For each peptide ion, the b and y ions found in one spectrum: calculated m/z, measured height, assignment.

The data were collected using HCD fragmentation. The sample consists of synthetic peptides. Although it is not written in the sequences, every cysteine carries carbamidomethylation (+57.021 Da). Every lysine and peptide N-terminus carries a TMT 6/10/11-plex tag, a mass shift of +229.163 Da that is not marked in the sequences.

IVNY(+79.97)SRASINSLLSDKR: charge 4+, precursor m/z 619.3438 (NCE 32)
175.119|5 <y(1)>, 266.692|100 <y(2)^2>, 324.206|3 <y(3)^2>, 343.254|4 <b(1)>, 424.264|2 <y(5)^2>, 442.323|2 <b(2)>, 521.768|7 <b(6)^2>, 556.366|3 <b(3)>, 557.286|3 <b(7)^2>, 581.343|6 <y(8)^2>,
600.802|1 <b(8)^2>, 637.885|4 <y(9)^2>, 657.344|1 <b(9)^2>, 678.351|2 <y(15)^3>, 681.401|8 <y(10)^2>, 711.374|8 <y(16)^3>, 714.366|4 <b(10)^2>, 716.920|10 <y(11)^2>, 757.882|4 <b(11)^2>, 767.419|9 <b(16)^3>,
799.395|1 <b(4)>, 814.424|1 <b(12)^2>, 870.966|2 <b(13)^2>, 971.995|26 <b(15)^2>

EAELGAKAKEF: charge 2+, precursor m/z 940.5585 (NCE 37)
359.213|48 <b(1)>, 559.292|100 <b(3)>, 604.874|27 <y(7)^2>, 652.387|25 <y(3)>, 672.377|25 <b(4)>, 723.424|42 <y(4)>, 729.398|41 <b(5)>, 793.498|36 <b(9)^2>, 800.435|47 <b(6)>, 858.019|60 <b(10)^2>,
1080.682|43 <y(5)>, 1151.719|28 <y(6)>, 1157.693|45 <b(7)>, 1208.740|81 <y(7)>, 1228.730|27 <b(8)>, 1321.824|44 <y(8)>, 1450.867|29 <y(9)>, 1521.904|38 <y(10)>

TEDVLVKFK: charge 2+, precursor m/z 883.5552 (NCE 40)
331.218|15 <b(1)>, 376.276|30 <y(1)>, 460.260|14 <b(2)>, 490.339|3 <y(4)^2>, 523.344|30 <y(2)>, 546.881|5 <y(5)^2>, 575.287|100 <b(3)>, 596.415|7 <y(6)^2>, 622.387|6 <b(7)^2>, 674.356|42 <b(4)>,
787.440|50 <b(5)>, 880.602|33 <y(3)>, 886.508|32 <b(6)>, 979.670|18 <y(4)>, 1092.755|16 <y(5)>, 1191.823|15 <y(6)>, 1243.766|13 <b(7)>, 1306.850|5 <y(7)>, 1390.835|4 <b(8)>, 1435.892|5 <y(8)>

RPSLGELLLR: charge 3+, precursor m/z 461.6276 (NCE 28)
175.119|55 <y(1)>, 193.639|8 <b(1)^2>, 285.682|3 <b(3)^2>, 288.203|7 <y(2)>, 342.224|4 <b(4)^2>, 386.271|2 <b(1)>, 401.287|15 <y(3)>, 435.256|31 <b(6)^2>, 491.798|52 <b(7)^2>, 499.306|5 <y(9)^2>,
514.371|28 <y(4)>, 548.340|100 <b(8)^2>, 604.882|56 <b(9)^2>, 643.414|10 <y(5)>, 700.435|35 <y(6)>, 813.519|5 <y(7)>, 982.588|6 <b(7)>, 997.604|3 <y(9)>, 1095.672|5 <b(8)>